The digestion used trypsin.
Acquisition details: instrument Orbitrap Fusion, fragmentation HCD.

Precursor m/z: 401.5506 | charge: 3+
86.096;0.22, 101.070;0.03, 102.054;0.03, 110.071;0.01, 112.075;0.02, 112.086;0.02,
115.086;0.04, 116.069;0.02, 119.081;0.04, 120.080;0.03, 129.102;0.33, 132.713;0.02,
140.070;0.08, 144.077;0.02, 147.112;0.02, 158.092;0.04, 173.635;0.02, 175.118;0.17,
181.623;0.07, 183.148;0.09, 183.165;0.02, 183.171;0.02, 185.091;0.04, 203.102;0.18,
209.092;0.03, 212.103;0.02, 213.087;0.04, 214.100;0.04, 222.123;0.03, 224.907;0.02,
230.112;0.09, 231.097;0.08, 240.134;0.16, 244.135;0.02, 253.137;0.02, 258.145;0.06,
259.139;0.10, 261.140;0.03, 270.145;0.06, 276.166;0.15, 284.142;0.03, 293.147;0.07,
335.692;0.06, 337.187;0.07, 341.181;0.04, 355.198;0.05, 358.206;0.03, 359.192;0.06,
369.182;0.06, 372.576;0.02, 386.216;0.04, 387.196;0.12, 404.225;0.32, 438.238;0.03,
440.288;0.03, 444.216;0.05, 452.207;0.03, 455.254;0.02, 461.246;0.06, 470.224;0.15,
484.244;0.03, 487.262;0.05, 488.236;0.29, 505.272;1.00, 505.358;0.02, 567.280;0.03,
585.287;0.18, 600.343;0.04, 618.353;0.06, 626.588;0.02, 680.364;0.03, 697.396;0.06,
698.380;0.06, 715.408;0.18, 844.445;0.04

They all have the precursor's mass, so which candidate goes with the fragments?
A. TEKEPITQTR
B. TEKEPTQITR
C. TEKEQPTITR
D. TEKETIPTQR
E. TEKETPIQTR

Best fit: A

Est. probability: 0.99
Annotated peaks: 175.118: y1 | 276.166: y2 | 404.225: y3 | 505.272: y4 | 253.137: y4²⁺ | 618.353: y5 | 715.408: y6 | 358.206: y6²⁺ | 844.445: y7 | 231.097: b2 | 359.192: b3 | 488.236: b4 | 585.287: b5 | 293.147: b5²⁺ | 158.092: y1-NH3 | 259.139: y2-NH3 | 386.216: y3-H2O | 387.196: y3-NH3 | 487.262: y4-H2O | 244.135: y4-H2O²⁺ | 600.343: y5-H2O | 697.396: y6-H2O | 213.087: b2-H2O | 341.181: b3-H2O | 470.224: b4-H2O | 567.280: b5-H2O | 284.142: b5-H2O²⁺ | 680.364: b6-H2O | 203.102: a2 | 212.103: int. TQ-H2O | 230.112: int. TQ | 240.134: int. EK-H2O | 258.145: int. EK | 337.187: int. KEP-H2O | 355.198: int. KEP | 86.096: Imm-L/I | 101.070: Imm-Q | 102.054: Imm-E | 112.086: Imm-R-NH3